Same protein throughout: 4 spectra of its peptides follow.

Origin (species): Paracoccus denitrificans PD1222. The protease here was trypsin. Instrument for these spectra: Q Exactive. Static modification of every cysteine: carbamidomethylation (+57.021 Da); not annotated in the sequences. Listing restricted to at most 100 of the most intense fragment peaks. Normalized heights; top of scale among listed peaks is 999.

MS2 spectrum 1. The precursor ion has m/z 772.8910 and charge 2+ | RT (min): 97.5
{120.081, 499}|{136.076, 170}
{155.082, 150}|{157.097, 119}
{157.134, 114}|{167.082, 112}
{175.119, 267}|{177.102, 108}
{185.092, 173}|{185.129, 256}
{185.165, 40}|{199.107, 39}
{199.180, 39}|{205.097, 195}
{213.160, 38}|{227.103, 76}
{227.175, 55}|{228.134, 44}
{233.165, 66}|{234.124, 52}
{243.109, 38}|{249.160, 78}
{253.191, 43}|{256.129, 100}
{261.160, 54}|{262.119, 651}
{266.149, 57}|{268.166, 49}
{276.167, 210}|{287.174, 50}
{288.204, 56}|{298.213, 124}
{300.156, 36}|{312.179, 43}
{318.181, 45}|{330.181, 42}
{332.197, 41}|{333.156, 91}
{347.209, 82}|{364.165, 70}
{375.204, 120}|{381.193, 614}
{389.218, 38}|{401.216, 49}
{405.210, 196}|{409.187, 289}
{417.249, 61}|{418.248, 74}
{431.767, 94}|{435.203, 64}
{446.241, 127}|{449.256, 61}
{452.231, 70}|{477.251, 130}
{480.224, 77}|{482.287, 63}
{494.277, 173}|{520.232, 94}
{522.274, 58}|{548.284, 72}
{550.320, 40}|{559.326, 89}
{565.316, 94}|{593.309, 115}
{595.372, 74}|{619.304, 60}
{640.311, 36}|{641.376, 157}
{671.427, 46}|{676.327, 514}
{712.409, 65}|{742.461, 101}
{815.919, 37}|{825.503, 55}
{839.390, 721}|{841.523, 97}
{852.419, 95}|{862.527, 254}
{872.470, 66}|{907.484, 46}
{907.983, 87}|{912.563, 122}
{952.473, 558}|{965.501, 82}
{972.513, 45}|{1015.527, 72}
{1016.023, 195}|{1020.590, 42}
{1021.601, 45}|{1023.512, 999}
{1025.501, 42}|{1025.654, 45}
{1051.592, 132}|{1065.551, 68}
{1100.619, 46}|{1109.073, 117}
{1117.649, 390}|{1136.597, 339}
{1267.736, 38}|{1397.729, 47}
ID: FGGFIALYGVDETR - high
Marked peaks:
175.119	y1
276.167	y2
405.210	y3
520.232	y4
619.304	y5
676.327	y6
839.390	y7
952.473	y8
1023.512	y9
1136.597	y10
205.097	b2
262.119	b3
409.187	b4
522.274	b5
593.309	b6
177.102	a2
234.124	a3
381.193	a4
494.277	a5
565.316	a6
157.097	internal-GV
157.134	internal-IA-CO
185.129	internal-IA
233.165	internal-FI-CO
261.160	internal-FI
298.213	internal-IAL
318.181	internal-GFI
332.197	internal-FIA
375.204	internal-GGFI
389.218	internal-GFIA
120.081	imm(F)
136.076	imm(Y)

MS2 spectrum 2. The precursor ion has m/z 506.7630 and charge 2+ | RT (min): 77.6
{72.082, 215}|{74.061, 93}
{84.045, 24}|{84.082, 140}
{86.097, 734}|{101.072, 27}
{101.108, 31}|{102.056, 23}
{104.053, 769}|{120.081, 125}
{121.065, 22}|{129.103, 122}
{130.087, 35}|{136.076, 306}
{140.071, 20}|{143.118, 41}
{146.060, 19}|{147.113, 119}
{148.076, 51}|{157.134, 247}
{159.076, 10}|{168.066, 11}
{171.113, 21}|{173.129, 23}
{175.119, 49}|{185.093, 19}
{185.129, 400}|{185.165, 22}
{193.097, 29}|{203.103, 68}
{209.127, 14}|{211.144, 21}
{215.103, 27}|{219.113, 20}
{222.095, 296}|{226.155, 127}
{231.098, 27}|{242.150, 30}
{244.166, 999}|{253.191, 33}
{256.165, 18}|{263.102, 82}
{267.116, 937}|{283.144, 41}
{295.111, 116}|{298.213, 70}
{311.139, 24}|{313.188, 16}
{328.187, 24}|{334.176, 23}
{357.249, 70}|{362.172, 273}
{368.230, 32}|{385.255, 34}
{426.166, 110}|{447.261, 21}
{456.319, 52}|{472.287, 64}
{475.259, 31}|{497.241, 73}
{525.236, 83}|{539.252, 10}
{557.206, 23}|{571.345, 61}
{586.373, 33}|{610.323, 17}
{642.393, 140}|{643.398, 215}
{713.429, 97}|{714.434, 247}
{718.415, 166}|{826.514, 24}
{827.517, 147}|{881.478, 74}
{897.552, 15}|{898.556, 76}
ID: MYFDVIPK - high
Marked peaks:
147.113	y1
244.166	y2
357.249	y3
456.319	y4
571.345	y5
718.415	y6
881.478	y7
295.111	b2
557.206	b4
129.103	y1-H2O
130.087	y1-NH3
226.155	y2-H2O
267.116	a2
211.144	internal-IP
215.103	internal-DV
263.102	internal-FD
283.144	internal-YF-CO
311.139	internal-YF
328.187	internal-DVI
362.172	internal-FDV
426.166	internal-YFD
475.259	internal-FDVI
525.236	internal-YFDV
72.082	imm(V)
84.082	imm(K-NH3)
86.097	imm(L/I)
101.108	imm(K)
104.053	imm(M)
120.081	imm(F)
136.076	imm(Y)
Probable co-eluting peptide: IALAGLSPLR, 2+, precursor 505.82. Ions: y1 175.119, b2 185.129, b3 298.213, y3 385.255, y4 472.287, y6 642.393, y7 713.429, y8 826.514, y9 897.552

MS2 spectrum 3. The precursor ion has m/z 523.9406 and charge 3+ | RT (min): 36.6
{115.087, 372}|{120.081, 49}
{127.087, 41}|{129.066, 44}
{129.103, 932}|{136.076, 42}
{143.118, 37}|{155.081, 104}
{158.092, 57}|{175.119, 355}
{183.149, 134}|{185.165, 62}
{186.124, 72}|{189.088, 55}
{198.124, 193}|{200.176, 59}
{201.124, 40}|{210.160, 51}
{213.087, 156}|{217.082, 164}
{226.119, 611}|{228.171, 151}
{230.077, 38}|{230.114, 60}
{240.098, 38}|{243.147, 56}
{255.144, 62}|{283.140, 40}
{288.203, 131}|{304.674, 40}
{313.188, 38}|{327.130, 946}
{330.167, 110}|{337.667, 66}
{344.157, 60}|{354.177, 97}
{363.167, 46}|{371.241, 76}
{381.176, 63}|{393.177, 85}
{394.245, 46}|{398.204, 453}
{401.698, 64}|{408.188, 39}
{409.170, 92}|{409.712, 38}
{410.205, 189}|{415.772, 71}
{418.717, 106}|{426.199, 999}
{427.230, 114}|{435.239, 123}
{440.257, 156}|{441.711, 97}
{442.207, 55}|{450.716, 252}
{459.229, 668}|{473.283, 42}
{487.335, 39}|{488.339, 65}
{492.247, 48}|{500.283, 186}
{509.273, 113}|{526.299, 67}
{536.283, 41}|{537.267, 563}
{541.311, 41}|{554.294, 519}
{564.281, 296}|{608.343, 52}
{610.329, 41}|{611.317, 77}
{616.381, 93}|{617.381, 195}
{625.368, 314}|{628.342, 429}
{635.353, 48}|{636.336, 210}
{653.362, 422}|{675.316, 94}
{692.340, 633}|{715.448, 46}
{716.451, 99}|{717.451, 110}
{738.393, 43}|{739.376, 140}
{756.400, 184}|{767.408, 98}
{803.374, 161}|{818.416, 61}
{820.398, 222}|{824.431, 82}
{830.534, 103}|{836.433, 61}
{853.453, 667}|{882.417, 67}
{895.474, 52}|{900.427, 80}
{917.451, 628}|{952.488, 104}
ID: KVPDNVPQQEM[Oxidation]LR - high
Marked peaks:
175.119	y1
288.203	y2
435.239	y3
564.281	y4
692.340	y5
820.398	y6
917.451	y7
459.229	y7++
228.171	b2
554.294	b5
653.362	b6
158.092	y1-NH3
371.241	y3-CH4SO
500.283	y4-CH4SO
628.342	y5-CH4SO
675.316	y5-NH3
337.667	y5-H2O++
756.400	y6-CH4SO
803.374	y6-NH3
401.698	y6-H2O++
853.453	y7-CH4SO
900.427	y7-NH3
427.230	y7-CH4SO++
450.716	y7-NH3++
210.160	b2-H2O
536.283	b5-H2O
537.267	b5-NH3
635.353	b6-H2O
636.336	b6-NH3
200.176	a2
526.299	a5
625.368	a6
327.130	internal-PDN
354.177	internal-PQQ
426.199	internal-VPDN

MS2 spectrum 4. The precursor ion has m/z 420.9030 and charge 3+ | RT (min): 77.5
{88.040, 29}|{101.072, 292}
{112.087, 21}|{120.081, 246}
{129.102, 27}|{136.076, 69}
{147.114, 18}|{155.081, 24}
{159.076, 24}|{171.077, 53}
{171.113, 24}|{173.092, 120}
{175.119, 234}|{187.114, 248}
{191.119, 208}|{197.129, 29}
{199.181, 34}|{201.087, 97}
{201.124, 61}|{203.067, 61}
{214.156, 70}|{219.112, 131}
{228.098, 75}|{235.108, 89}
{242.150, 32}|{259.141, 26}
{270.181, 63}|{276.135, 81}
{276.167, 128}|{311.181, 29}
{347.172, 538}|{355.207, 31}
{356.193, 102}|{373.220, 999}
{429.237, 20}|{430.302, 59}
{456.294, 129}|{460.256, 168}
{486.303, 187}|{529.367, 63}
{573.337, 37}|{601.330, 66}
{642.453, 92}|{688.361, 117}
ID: AFQIISDIPTR - high
Marked peaks:
175.119	y1
276.167	y2
373.220	y3
187.114	y3++
486.303	y4
601.330	y5
688.361	y6
219.112	b2
347.172	b3
460.256	b4
573.337	b5
259.141	y2-NH3
355.207	y3-H2O
356.193	y3-NH3
191.119	a2
201.124	internal-IS
203.067	internal-SD
214.156	internal-QI-CO
242.150	internal-QI
276.135	internal-FQ
429.237	internal-IISD
88.040	imm(D)
101.072	imm(Q)
112.087	imm(R-NH3)
120.081	imm(F)

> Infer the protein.
Lysine--tRNA ligase (lysS, A1B1N2).

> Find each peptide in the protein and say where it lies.
AFQIISDIPTR (65-75), KVPDNVPQQEMLR (88-100), MYFDVIPK (327-334), FGGFIALYGVDETR (500-513).

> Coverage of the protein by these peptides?
The peptides include 46 of the 530 residues of the protein (9%).